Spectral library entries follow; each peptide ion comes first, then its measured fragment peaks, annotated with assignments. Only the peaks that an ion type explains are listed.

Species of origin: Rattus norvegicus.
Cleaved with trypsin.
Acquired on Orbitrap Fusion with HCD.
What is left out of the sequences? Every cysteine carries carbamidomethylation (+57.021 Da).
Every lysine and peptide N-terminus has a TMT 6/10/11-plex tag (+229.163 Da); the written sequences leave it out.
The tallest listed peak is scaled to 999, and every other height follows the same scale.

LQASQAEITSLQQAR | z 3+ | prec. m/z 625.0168
175.119	330	y1
215.139	138	int. IT
230.170	557	cleaved tag
246.156	132	y2
315.260	139	a1
343.255	429	b1
357.189	119	y3-NH3
374.215	193	y3
471.313	898	b2
485.247	124	y4-NH3
502.274	399	y4
514.356	164	a3
542.351	822	b3
611.372	524	b4-H2O
615.358	286	y5
629.383	576	b4
702.390	647	y6
729.447	196	a5
739.431	155	b5-H2O
757.442	748	b5
803.437	999	y7
828.478	505	b6
916.521	373	y8
929.526	151	a7
957.521	716	b7
1045.564	176	y9
Estimated confidence: 0.99